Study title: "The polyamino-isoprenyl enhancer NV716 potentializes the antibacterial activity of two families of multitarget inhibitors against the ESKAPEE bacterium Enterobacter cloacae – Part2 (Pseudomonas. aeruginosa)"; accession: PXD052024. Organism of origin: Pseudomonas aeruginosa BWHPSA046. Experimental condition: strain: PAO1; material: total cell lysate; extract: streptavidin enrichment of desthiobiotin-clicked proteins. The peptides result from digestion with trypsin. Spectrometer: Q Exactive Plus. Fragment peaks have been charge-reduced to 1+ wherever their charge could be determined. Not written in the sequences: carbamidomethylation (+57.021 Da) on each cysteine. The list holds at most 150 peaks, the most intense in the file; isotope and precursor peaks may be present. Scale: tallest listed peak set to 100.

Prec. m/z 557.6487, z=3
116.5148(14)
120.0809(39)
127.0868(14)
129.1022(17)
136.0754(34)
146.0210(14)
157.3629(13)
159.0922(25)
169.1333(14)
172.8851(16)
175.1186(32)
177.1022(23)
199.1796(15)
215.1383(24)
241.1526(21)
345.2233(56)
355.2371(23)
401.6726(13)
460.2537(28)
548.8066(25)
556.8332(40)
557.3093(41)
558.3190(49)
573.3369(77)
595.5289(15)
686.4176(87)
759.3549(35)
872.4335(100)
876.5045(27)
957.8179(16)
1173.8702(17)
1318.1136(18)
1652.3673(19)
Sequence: LDKGETDLILIDLGR, probability 99%
Modifications: none; Mass error: -0.5 ppm; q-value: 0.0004; Organism: Pseudomonas aeruginosa; Precursor neutral mass: 1669.924 Da; Residues whose order the peaks leave open: L1-D7, L13-G14
Peak labels:
ion	m/z
y1	175.1186
y3	345.2233
y4	460.2537
y5	573.3369
y6	686.4176
b7	759.3549
b8	872.4335